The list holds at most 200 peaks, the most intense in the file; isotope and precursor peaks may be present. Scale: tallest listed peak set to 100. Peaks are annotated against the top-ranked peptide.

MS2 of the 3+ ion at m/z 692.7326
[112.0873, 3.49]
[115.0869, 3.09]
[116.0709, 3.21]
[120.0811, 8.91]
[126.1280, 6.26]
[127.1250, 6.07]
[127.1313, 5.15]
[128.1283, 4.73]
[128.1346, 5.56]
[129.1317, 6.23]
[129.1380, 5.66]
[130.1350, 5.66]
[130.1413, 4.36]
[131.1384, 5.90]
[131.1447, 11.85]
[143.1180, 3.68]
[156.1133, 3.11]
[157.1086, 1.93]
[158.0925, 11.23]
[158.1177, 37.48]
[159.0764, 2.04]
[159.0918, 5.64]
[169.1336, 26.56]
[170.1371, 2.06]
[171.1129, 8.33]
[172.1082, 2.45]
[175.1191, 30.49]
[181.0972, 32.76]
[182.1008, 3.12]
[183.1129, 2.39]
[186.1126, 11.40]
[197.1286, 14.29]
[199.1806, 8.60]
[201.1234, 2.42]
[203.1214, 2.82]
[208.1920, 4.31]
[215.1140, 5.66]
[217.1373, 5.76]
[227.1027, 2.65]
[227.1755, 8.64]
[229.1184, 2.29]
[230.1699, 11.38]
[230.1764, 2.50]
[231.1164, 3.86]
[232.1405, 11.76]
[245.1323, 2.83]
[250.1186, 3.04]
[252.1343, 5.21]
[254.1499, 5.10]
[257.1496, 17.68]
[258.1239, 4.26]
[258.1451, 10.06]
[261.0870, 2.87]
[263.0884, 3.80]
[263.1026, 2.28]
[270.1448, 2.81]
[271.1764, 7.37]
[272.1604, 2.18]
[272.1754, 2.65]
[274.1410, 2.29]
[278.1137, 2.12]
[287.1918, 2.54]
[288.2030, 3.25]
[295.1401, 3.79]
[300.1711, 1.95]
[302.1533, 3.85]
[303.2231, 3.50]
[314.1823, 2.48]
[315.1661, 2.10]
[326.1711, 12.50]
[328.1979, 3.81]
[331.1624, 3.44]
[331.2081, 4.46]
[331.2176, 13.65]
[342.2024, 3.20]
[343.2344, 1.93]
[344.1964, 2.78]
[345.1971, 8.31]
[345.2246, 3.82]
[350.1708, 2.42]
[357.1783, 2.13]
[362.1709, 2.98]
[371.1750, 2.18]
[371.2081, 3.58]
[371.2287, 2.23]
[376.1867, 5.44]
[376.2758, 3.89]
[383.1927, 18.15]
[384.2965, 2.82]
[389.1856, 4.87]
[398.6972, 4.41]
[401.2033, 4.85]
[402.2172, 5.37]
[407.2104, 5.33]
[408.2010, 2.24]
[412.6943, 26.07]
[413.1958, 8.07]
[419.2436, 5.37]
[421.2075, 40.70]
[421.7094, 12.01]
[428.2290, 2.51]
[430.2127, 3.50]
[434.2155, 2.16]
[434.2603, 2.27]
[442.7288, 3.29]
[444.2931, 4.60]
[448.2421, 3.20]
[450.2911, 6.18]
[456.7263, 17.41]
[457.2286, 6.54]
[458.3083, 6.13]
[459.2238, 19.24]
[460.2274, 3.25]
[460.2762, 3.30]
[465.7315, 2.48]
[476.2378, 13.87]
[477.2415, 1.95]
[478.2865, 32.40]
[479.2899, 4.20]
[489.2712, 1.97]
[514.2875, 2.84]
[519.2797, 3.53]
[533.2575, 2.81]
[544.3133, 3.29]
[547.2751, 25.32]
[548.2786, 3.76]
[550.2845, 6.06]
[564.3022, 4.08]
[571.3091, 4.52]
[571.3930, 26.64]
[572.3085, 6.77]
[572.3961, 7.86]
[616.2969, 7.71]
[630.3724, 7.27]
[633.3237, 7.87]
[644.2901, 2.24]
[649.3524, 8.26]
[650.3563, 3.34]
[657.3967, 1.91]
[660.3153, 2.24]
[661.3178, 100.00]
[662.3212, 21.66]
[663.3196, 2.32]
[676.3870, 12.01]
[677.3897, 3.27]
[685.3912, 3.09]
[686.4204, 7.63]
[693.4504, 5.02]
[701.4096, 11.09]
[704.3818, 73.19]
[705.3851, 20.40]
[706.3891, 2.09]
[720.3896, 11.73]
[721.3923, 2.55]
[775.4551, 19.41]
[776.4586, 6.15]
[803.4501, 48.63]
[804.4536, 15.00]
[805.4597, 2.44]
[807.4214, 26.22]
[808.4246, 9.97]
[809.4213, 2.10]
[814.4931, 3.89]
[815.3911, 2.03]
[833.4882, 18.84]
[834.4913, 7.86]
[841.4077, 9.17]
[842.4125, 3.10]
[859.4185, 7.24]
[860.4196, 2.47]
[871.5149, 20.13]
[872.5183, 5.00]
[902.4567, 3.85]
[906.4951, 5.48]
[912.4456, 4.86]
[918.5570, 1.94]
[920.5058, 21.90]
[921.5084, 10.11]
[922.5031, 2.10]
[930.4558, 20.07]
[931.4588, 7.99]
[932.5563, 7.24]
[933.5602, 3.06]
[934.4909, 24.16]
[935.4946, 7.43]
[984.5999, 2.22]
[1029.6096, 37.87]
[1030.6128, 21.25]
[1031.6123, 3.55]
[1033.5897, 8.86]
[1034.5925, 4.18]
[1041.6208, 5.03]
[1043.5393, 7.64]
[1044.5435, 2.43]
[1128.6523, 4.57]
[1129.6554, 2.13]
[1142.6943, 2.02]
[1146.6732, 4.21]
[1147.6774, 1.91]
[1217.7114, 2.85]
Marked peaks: y1 +R at 175.12 | y2 +G at 232.14 | y3 +L at 345.22 | y4 +L at 458.31 | y5 +I at 571.39 | y6 +D at 686.42 | y7 +F at 833.49 | y8 +V at 932.56 | y9 +P at 1029.61 | y10 +I at 1142.69 | b1 +(+229.16)-T at 331.22 | b2 +F at 478.29 | b4 +PE at 704.38 | b5 +V at 803.45 | b6 +M at 934.49 | y1-H2O at 157.11 | y1-NH3 at 158.09 | y2-NH3 at 215.11 | y3-NH3 at 328.20 | b2-H2O at 460.28 | a1 at 303.22 | a2 at 450.29 | a4 at 676.39 | a5 at 775.46 | a6 at 906.50 | PEV internal at 326.17 | DIL internal at 342.20 | PVF internal at 344.20 | VFD internal at 362.17 | FDI internal at 376.19 | PVFD internal at 459.22 | FDIL internal at 489.27 | PVFDI internal at 572.31 | PVFDIL internal at 685.39 | imm. R-NH3 at 112.09 | imm. F at 120.08 | cleaved tag at 230.17 | tag reporter at 126.13 | tag reporter at 127.13 | tag reporter at 127.13 | tag reporter at 128.13 | tag reporter at 128.13 | tag reporter at 129.13 | tag reporter at 129.14 | tag reporter at 130.14 | tag reporter at 130.14 | tag reporter at 131.14 | tag reporter at 131.14 | PVFD internal iso1 at 460.23 | b2 iso1 at 479.29 | y5 iso1 at 572.40 | a4 iso1 at 677.39 | b4 iso1 at 705.39 | b4 iso2 at 706.39 | a5 iso1 at 776.46 | b5 iso1 at 804.45 | b5 iso2 at 805.46 | y7 iso1 at 834.49 | y8 iso1 at 933.56 | b6 iso1 at 935.49 | y9 iso1 at 1030.61 | y9 iso2 at 1031.61
Hits: {"(+229.16)-TFPEVMIPVFDILLGR": 0.99}
PTMs: a TMT 6/10/11-plex tag on the N-terminus | Monoisotopic mass: 2075.1692 Da | Precursor error: +3.3 ppm | Cleavages seen: 14 of 15

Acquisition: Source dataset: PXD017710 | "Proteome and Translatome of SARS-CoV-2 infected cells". Sample source (organism): Homo sapiens. Sample details: run type: fraction series; material: cells; fraction: 8. The protein sample was treated with trypsin for digestion. Precursors were fragmented using HCD; instrument: Q Exactive HF.